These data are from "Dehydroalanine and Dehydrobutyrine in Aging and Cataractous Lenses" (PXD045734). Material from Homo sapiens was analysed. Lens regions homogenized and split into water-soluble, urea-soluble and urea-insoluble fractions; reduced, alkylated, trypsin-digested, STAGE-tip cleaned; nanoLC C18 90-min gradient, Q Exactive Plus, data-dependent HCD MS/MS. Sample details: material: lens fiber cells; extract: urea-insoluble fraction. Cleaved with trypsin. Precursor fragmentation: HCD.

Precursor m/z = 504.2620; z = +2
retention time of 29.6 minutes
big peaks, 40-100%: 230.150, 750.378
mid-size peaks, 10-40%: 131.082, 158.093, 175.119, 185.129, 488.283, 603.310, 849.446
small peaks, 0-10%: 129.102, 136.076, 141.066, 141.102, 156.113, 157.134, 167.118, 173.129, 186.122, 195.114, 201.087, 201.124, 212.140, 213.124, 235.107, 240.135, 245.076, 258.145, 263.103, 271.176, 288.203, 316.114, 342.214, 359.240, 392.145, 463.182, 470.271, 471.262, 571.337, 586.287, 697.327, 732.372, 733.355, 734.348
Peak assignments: 175.119 (y1) | 288.203 (y2) | 359.240 (y3) | 488.283 (y4) | 603.310 (y5) | 750.378 (y6) | 849.446 (y7) | 258.145 (b2) | 158.093 (y1-NH3) | 271.176 (y2-NH3) | 342.214 (y3-NH3) | 470.271 (y4-H2O) | 586.287 (y5-NH3) | 732.372 (y6-H2O) | 733.355 (y6-NH3) | 240.135 (b2-H2O) | 131.082 (a1) | 230.150 (a2) | 157.134 (int(AI-CO)) | 185.129 (int(AI)) | 201.087 (int(EA)) | 235.107 (int(FD-CO)) | 245.076 (int(DE)) | 263.103 (int(FD)) | 316.114 (int(DEA)) | 392.145 (int(FDE)) | 463.182 (int(FDEA))
Best match: (+57.02)-TVFDEAIR
Estimated confidence: 85%
Other contenders: none found
PTMs: carbamidomethylation on the N-terminus
Chemical formula: C44H70N12O15
Calculated mass: 1006.5084 Da
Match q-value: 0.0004
Observed mass: 1006.509 Da